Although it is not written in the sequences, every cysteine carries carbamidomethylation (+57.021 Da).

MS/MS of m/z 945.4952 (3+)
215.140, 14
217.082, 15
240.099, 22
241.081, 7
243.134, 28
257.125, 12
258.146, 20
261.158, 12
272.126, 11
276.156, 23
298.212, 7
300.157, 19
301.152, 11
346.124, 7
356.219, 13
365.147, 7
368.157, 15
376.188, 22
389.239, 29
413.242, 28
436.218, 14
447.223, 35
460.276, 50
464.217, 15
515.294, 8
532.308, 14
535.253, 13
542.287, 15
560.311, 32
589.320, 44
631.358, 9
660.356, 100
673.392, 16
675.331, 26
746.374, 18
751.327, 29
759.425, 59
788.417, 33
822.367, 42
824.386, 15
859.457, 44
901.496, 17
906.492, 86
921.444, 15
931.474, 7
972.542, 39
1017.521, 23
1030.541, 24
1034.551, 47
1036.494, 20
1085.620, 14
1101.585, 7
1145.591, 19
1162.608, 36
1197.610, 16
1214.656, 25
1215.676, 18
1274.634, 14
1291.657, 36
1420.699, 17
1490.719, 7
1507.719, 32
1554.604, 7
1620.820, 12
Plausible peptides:
- AILDFLDALLELSEEQQFVAEALEK (99%)
Mods: none; Intensity explained: 72%; Bonds covered: 21 of 24; Order not shown by the fragments: A1-L3, E24-K25
Peak annotations: 276.16 is y2, 389.24 is y3, 460.28 is y4, 589.32 is y5, 660.36 is y6, 759.43 is y7, 906.49 is y8, 1034.55 is y9, 1162.61 is y10, 1291.66 is y11, 1420.70 is y12, 1507.72 is y13, 1620.82 is y14, 298.21 is b3, 413.24 is b4, 560.31 is b5, 673.39 is b6, 788.42 is b7, 859.46 is b8, 972.54 is b9, 1085.62 is b10, 1214.66 is b11, 258.15 is y2-H2O, 1017.52 is y9-NH3, 1145.59 is y10-NH3, 1274.63 is y11-NH3, 1490.72 is y13-NH3, 215.14 is int LE-CO, 217.08 is int SE, 243.13 is int LE, 257.13 is int QQ, 261.16 is int FL, 272.13 is int AEA, 300.16 is int LDA, 346.12 is int SEE, 356.22 is int LLE, 376.19 is int LDF, 447.22 is int FLDA

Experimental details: In terms of species, the sample is from Homo sapiens. The sample: material: high-grade serous ovarian tumour tissue; clinical group: high-grade serous ovarian cancer. The digesting enzyme was trypsin. Note that fragmentation was by HCD.